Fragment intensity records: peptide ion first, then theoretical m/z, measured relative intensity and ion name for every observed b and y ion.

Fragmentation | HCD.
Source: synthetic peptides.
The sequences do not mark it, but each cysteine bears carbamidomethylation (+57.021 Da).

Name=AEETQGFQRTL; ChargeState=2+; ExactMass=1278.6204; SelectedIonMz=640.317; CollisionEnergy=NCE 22
132.102, 22 = y1+
201.087, 54 = b2+
233.150, 17 = y2+
330.130, 26 = b3+
389.251, 47 = y3+
431.177, 17 = b4+
517.309, 34 = y4+
524.246, 17 = b9++
540.278, 22 = y9++
559.236, 18 = b5+
664.378, 24 = y5+
721.399, 100 = y6+
763.326, 9 = b7+
849.458, 52 = y7+
891.384, 13 = b8+
950.505, 32 = y8+
1047.485, 14 = b9+
1079.548, 28 = y9+
$$$$

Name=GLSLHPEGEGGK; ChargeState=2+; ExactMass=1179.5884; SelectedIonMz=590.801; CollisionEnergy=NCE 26
147.113, 12 = y1+
171.113, 8 = b2+
204.134, 3 = y2+
258.145, 19 = b3+
261.156, 14 = y3+
303.174, 1 = b6++
371.229, 2 = b4+
390.198, 2 = y4+
405.691, 26 = y8++
447.220, 8 = y5+
462.233, 12 = y9++
489.238, 1 = b10++
505.749, 37 = y10++
508.288, 53 = b5+
562.291, 6 = y11++
673.315, 100 = y7+
734.383, 3 = b7+
810.374, 29 = y8+
920.447, 7 = b9+
923.458, 5 = y9+
1010.490, 9 = y10+
1034.490, 4 = b11+
$$$$

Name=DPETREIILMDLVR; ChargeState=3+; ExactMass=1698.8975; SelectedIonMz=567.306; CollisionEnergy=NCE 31
175.119, 10 = y1+
213.087, 4 = b2+
274.187, 5 = y2+
342.130, 2 = b3+
364.664, 14 = b6++
373.715, 3 = y6++
387.271, 26 = y3+
421.206, 13 = b7++
477.748, 11 = b8++
502.298, 54 = y4+
534.290, 4 = b9++
633.339, 100 = y5+
679.895, 22 = y11++
728.321, 30 = b6+
744.416, 29 = y12++
746.423, 84 = y6+
792.943, 4 = y13++
841.405, 46 = b7+
859.507, 20 = y7+
954.489, 41 = b8+
1067.573, 11 = b9+
$$$$

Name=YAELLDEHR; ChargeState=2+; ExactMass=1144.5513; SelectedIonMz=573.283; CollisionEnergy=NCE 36
175.119, 42 = y1+
235.108, 100 = b2+
278.627, 2 = y4++
312.178, 62 = y2+
335.169, 7 = y5++
364.150, 44 = b3+
391.711, 6 = y6++
441.220, 60 = y3+
456.233, 2 = y7++
477.234, 5 = b4+
491.751, 4 = y8++
556.247, 65 = y4+
590.318, 1 = b5+
669.331, 86 = y5+
782.416, 63 = y6+
911.458, 63 = y7+
982.495, 37 = y8+
$$$$

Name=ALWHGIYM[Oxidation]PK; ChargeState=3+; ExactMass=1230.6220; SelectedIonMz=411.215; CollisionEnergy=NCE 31
147.113, 11 = y1+
185.128, 12 = b2+
244.166, 45 = y2+
334.178, 11 = y5++
391.201, 7 = y3+
431.218, 100 = y7++
524.258, 20 = y8++
543.266, 1 = b9++
554.264, 20 = y4+
580.800, 7 = y9++
667.348, 6 = y5+
724.370, 72 = y6+
861.429, 15 = y7+
$$$$

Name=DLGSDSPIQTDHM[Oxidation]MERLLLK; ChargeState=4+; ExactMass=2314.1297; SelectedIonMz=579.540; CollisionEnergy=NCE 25
147.113, 3 = y1+
229.118, 28 = b2+
260.197, 1 = y2+
286.140, 5 = b3+
373.172, 2 = b4+
488.199, 1 = b5+
548.625, 1 = y13+++
580.976, 24 = y14+++
593.825, 3 = y9++
609.987, 20 = y15+++
648.329, 15 = y16+++
651.339, 2 = y10++
677.340, 12 = y17+++
696.347, 100 = y18+++
701.863, 8 = y11++
734.042, 5 = y19+++
765.892, 9 = y12++
822.434, 5 = y13++
870.960, 39 = y14++
914.476, 9 = y15++
971.990, 8 = y16++
1186.644, 1 = y9+
$$$$